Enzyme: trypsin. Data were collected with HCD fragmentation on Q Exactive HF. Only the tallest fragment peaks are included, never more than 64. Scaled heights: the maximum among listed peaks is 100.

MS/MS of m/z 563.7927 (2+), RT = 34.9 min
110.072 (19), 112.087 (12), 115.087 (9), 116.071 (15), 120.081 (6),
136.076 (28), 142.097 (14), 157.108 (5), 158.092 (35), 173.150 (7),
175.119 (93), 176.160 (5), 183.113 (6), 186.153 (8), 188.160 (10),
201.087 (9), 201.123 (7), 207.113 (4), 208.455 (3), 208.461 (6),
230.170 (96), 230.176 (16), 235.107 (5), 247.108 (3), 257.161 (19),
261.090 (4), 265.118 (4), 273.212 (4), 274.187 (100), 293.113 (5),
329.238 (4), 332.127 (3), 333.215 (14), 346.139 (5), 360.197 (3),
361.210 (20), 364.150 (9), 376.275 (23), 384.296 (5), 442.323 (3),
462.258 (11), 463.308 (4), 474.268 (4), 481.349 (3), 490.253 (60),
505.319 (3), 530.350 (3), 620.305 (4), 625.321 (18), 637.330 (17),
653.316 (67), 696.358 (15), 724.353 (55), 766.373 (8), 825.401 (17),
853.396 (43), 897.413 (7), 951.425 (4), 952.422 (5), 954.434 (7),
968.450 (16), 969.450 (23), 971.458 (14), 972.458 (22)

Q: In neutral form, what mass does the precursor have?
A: 1125.571 Da, calculated as (m/z − 1.00728) × 2.

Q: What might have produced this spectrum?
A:
- [+229.1629]-MEYAEVR	99%

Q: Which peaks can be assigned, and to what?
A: 274.187 (y2), 230.170 (intact tag), 175.119 (y1), 653.316 (b3), 490.253 (b2), 724.353 (b4), 853.396 (b5), 158.092 (y1-NH3), 136.076 (imm. Y), 361.210 (b1), 257.161 (y2-NH3), 625.321 (a3), 637.330 (y5), 825.401 (a5), 696.358 (a4), 333.215 (a1), 112.087 (imm. R-NH3), 462.258 (a2), 201.087 (int(AE)), 364.150 (int(EYA)), 766.373 (y6), 157.108 (y1-H2O), 235.107 (int(YA)), 346.139 (int(EYA-H2O)), 293.113 (int(EY)), 474.268 (y4), 265.118 (int(EY-CO)), 620.305 (y5-NH3), 207.113 (int(YA-CO))